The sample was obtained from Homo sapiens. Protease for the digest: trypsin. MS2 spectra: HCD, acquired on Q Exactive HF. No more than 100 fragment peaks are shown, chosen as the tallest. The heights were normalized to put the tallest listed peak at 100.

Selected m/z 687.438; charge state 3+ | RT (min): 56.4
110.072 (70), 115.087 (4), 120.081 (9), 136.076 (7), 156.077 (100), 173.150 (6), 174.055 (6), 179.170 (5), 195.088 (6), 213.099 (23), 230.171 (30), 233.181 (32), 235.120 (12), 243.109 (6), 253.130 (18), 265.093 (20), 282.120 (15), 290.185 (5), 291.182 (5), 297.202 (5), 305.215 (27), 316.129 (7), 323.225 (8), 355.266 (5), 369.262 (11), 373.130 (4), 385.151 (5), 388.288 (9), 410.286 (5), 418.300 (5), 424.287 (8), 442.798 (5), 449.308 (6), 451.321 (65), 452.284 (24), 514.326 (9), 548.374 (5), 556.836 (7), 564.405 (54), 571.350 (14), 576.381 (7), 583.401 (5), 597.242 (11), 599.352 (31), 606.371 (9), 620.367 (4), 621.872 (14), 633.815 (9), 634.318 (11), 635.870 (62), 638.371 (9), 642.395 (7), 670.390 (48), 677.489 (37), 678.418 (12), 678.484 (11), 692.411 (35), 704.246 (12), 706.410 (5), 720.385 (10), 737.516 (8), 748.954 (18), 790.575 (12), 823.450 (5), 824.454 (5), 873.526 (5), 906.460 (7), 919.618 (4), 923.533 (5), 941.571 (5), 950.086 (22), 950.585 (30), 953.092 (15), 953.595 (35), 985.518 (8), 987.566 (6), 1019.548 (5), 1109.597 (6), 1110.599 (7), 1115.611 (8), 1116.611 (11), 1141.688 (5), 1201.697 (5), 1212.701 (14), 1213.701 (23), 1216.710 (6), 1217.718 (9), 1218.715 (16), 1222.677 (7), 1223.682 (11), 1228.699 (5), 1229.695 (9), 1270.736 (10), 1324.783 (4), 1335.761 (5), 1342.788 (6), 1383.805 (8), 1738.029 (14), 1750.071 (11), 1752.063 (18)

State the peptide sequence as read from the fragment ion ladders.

A precursor at m/z 687.438 with charge 3+ means a neutral mass of 2059.292 Da.

With water plus a proton (19.018) as the starting point, the y ladder from the C-terminus reads:
y1 451.321: +432.303 = K(+304.21)
y2 564.405: +113.084 = L/I
y3 677.489: +113.084 = L/I
y4 790.575: +113.086 = L/I
y5 919.618: +129.043 = E
Step from the last y ion to MH+: 1140.68 = a gap of unknown composition

b ions read from the N-terminal end; the starting point is a proton (1.007):
b1 737.516: +736.509 = K(+304.21) with the terminal +304.21
b(n) 1141.688: +404.172 = a gap of unknown composition
b(n) 1270.736: +129.048 = E
b(n) 1383.805: +113.069 = L/I
The whole peptide (MH+ - H2O) lies 658.48 above the last b ion, matching a gap of unknown composition

Combined: [+304.2071]-K[+304.2071][gap 404.172]ELLLK[+304.2071]. These steps give only the mass of each gap. L = Leu or Ile.

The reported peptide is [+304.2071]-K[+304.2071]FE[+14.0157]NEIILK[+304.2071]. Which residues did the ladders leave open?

404.172: FE[+14.0157]N, 404.170 by calculation
The whole peptide comes to 2059.286 Da, against 2059.292 measured.

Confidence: probable, 90%
Fragment ions: {"y(1)": 451.321, "y(2)": 564.405, "y(3)": 677.489, "y(4)": 790.575, "y(5)": 919.618, "b(1)": 737.516, "b(1)^2": 369.262, "b(2)^2": 442.798, "b(3)^2": 514.326, "b(4)": 1141.688, "b(4)^2": 571.350, "b(5)": 1270.736, "b(5)^2": 635.870, "b(6)": 1383.805, "b(6)^2": 692.411, "b(7)^2": 748.954, "imm. F": 120.081, "intact tag": 305.215}